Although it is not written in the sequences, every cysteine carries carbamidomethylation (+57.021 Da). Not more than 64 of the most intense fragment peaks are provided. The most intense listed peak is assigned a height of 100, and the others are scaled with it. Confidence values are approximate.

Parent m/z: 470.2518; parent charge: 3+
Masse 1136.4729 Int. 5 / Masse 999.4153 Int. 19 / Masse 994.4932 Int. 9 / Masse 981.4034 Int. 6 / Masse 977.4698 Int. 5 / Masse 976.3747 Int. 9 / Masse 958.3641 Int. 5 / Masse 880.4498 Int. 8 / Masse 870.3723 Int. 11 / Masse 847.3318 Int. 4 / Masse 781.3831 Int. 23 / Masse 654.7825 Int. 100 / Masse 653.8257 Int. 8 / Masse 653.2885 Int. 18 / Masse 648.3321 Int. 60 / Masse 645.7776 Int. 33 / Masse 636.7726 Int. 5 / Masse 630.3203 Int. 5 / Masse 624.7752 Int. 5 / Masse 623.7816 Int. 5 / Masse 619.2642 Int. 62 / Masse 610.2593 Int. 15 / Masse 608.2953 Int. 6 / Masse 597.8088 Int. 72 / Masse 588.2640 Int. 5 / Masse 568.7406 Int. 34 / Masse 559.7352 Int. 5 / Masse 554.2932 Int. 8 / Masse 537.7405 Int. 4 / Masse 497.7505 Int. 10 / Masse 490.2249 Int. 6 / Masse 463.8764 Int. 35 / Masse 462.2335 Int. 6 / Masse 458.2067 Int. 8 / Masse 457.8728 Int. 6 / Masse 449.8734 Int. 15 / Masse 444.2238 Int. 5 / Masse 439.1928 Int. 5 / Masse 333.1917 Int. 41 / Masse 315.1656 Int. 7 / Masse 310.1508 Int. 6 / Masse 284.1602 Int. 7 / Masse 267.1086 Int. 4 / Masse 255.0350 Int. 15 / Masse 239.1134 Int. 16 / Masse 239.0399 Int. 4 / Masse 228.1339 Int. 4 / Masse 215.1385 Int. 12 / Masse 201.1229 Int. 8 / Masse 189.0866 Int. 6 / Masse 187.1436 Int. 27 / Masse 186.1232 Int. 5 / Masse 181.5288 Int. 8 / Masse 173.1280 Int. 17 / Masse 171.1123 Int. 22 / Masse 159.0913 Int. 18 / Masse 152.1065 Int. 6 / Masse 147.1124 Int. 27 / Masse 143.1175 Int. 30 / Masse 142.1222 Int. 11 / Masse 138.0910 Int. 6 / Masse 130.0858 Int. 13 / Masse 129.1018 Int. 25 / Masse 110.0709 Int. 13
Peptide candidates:
#1 LTSLNVKYNNDK - 99%
Formula: C61H101N17O21
Calculated monoisotopic mass: 1407.7358 Da
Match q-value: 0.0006
Observed mass: 1407.734 Da
Stretches of unproven order: N9-D11
Annotation:
m/z 597.81: y10(2+)
m/z 648.33: y11(2+)
m/z 147.11: y1
m/z 187.14: a2
m/z 129.10: y1-18
m/z 781.38: y6
m/z 653.29: y5
m/z 130.09: y1-17
m/z 215.14: b2
m/z 497.75: y8(2+)
m/z 994.49: y8
m/z 554.29: y9(2+)
m/z 880.45: y7
m/z 315.17: int SLN
m/z 284.16: b3-18
m/z 490.22: y4
m/z 977.47: y8-17

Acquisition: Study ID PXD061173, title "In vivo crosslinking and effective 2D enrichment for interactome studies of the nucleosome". The sample material stems from Homo sapiens. Conditions of this sample: strain: K562; material: whole cells; treatment: in vivo crosslinking with DSBSO; dose: 2 mM DSBSO; extract: DBCO bead affinity enrichment of crosslinked peptides, size exclusion fractionation; fraction: SEC fraction 10. Cleavage enzyme: trypsin. Note that the data were acquired on Orbitrap Eclipse with HCD fragmentation.